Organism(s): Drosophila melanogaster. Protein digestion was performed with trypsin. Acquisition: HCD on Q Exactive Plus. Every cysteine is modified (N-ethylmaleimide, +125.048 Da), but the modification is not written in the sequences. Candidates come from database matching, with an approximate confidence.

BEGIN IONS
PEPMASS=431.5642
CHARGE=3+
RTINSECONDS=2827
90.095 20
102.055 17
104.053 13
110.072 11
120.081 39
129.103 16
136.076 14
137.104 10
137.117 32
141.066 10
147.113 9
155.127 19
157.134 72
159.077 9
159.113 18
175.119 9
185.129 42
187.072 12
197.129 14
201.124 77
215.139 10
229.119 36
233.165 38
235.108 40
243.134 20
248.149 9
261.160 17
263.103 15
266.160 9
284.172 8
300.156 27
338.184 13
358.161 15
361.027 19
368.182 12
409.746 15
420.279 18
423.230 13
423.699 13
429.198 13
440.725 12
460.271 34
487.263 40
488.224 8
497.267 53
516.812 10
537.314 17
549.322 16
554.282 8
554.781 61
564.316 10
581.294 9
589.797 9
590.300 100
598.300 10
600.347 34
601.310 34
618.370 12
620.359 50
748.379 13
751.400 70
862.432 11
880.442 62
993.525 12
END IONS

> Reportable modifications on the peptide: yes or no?
Yes. The peptide carries the following: a heavy SILAC label on K9 and a heavy SILAC label on K11.

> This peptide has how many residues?
Residue count: 11.

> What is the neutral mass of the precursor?
Mass (neutral) 1291.671 Da, computed as (m/z − 1.00728) × 3.

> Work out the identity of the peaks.
102.055 (imm E) | 104.053 (imm M) | 137.117 (y1-H2O) | 155.127 (y1) | 157.134 (a2) | 159.077 (int AD-CO) | 185.129 (b2) | 187.072 (int AD) | 201.124 (int DL-CO) | 215.139 (int LE-CO) | 229.119 (int DL) | 243.134 (int LE) | 266.160 (y2-H2O) | 284.172 (y2) | 300.156 (b3) | 358.161 (int DLE) | 420.279 (y3) | 429.198 (int ADLE) | 440.725 (y7++) | 497.267 (y8++) | 549.322 (y4) | 554.781 (y9++) | 581.294 (y10-H2O++) | 590.300 (y10++) | 620.359 (y5) | 751.400 (y6) | 862.432 (y7-H2O) | 880.442 (y7) | 993.525 (y8)

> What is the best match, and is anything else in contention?
IADLEMAEK[Label:13C(6)15N(2)]EK[Label:13C(6)15N(2)] (99%)